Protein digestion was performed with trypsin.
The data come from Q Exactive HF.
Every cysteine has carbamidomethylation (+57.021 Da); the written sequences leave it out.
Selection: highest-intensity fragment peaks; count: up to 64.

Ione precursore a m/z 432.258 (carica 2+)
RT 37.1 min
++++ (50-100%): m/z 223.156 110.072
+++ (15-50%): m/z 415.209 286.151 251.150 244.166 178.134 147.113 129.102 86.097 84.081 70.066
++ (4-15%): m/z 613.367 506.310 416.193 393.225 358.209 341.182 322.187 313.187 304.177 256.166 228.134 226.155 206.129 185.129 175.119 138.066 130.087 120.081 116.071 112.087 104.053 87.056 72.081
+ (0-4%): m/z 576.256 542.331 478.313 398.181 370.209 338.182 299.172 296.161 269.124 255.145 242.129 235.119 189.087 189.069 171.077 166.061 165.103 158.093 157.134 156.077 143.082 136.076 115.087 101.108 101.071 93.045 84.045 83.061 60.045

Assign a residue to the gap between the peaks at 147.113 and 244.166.
With a residue mass of 97.053, proline (P) matches the gap of 97.053.

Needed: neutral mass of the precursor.
It is 862.501 Da, since (m/z − 1.00728) × 2 gives that value.

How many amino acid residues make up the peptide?
7 residues in total.

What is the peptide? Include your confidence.
HLQQIPK (0.90)

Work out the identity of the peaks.
147.113 y1, 244.166 y2, 613.367 y5, 251.150 b2, 129.102 y1-H2O, 130.087 y1-NH3, 226.155 y2-H2O, 223.156 a2, 370.209 internal LQQ, 70.066 imm P, 84.045 imm Q-NH3, 84.081 imm K-NH3, 86.097 imm L/I, 101.071 imm Q, 101.108 imm K, 110.072 imm H

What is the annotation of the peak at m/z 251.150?
m/z: 251.150 | Ion: b2 | Description: the first 2 residues (HL), charge 1+

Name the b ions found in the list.
b2.

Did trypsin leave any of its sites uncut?
Missed cleavages: none.

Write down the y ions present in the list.
y1, y2 and y5.